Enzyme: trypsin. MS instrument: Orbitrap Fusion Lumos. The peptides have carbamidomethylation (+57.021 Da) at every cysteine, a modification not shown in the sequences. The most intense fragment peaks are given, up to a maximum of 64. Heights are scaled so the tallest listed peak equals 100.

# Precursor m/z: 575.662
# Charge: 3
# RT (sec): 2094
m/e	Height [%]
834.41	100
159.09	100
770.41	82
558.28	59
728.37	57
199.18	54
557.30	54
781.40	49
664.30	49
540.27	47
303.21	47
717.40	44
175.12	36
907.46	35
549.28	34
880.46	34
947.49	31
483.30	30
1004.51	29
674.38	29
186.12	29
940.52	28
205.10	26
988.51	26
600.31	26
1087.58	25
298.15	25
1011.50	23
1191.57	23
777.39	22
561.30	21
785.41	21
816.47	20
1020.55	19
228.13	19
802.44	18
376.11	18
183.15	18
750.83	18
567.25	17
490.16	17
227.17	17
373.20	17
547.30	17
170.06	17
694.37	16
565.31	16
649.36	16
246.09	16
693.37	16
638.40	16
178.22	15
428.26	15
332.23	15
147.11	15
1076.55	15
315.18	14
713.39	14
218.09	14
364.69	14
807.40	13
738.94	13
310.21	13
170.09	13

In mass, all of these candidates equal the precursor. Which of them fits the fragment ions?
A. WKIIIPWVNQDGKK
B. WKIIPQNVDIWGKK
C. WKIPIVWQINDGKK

WKIPIVWQINDGKK (C).

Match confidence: 0.99
Fragment matches: y1 = 147.11, y3 = 332.23, y5 = 561.30, y6 = 674.38, y7 = 802.44, y8 = 988.51, y9 = 1087.58, y11²⁺ = 649.36, b2 = 315.18, b3 = 428.26, b5 = 638.40, y7-NH3 = 785.41, b2-NH3 = 298.15, imm W = 159.09
Probable co-eluting peptide: FGLGLDNM[+15.9949]LR (2+), giving y1 = 175.12, b2 = 205.10, y4 = 549.28, y5 = 664.30, y6 = 777.39, y7 = 834.41, y8 = 947.49, y9 = 1004.51